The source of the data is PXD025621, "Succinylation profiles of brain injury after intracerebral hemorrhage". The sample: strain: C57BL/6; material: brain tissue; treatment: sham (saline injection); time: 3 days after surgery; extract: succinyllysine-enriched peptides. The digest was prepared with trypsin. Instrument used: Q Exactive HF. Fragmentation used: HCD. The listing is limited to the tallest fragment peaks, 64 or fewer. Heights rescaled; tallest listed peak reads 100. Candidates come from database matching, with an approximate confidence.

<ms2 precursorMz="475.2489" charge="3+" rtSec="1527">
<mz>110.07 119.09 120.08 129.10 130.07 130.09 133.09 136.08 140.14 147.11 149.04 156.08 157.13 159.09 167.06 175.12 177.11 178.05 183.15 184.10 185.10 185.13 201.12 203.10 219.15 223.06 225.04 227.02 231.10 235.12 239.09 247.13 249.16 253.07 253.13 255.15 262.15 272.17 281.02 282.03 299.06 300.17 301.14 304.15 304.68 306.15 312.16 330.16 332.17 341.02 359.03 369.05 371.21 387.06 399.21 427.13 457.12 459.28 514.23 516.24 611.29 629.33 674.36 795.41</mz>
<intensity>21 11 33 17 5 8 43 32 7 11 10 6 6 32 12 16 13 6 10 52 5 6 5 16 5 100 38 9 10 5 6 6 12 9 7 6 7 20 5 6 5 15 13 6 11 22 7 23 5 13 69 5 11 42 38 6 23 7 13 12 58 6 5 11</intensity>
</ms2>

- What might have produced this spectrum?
  TK[+100.0160]WLAIPDHSR [probable, 90%]

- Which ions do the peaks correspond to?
  611.29 y5
399.21 y3
159.09 immonium W
330.16 b2
306.15 y5 2+
110.07 immonium H
175.12 y1
514.23 y4
516.24 b3
371.21 int(WLA)
795.41 y7
312.16 b2-H2O
262.15 y2
629.33 b4

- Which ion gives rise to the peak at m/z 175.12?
  Ion y1 is the peak at m/z 175.12: the last residue (R), charge 1+.

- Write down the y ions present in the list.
  y1, y2, y3, y4, y5 and y7.

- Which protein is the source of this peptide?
  Enoyl-CoA delta isomerase 1, mitochondrial (Eci1, P42125), residues 228 to 238.

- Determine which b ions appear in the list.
  b2, b3 and b4.